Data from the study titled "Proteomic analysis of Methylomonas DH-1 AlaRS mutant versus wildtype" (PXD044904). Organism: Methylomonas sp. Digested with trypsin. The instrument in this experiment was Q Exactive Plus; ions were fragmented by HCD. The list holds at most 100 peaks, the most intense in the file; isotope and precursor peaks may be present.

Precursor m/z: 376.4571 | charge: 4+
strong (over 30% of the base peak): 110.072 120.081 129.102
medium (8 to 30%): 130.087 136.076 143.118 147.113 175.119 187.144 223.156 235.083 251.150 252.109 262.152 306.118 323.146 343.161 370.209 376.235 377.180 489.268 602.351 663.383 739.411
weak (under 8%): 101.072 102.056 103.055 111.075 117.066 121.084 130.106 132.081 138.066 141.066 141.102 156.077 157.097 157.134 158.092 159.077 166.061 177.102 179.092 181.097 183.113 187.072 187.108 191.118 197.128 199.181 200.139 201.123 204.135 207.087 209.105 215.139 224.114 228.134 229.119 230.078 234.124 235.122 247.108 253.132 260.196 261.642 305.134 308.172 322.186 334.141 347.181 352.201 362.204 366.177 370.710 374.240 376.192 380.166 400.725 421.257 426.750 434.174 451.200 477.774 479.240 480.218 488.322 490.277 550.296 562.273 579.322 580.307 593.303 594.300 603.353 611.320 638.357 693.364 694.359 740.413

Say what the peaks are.
m/z 147.113: y(1)
m/z 260.196: y(2)
m/z 374.240: y(3)
m/z 489.268: y(4)
m/z 602.351: y(5)
m/z 739.411: y(6)
m/z 370.209: y(6)(2+)
m/z 426.750: y(7)(2+)
m/z 323.146: b(3)
m/z 451.200: b(5)
m/z 129.102: y(1)-H2O
m/z 130.087: y(1)-NH3
m/z 305.134: b(3)-H2O
m/z 306.118: b(3)-NH3
m/z 434.174: b(5)-NH3
m/z 158.092: a(2)
m/z 228.134: int. AGV
m/z 343.161: int. IDN
m/z 352.201: int. TLH
m/z 366.177: int. HID
m/z 380.166: int. NHAG
m/z 480.218: int. HIDN
m/z 110.072: immonium H
m/z 111.075: immonium H isotope
m/z 130.106: y(1)-H2O isotope
m/z 370.710: y(6)(2+) isotope
m/z 603.353: y(5) isotope
m/z 740.413: y(6) isotope

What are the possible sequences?
ANHAGVTLHIDNLK, secure

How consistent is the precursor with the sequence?
Expected m/z 376.4573; deviation -0.6 ppm.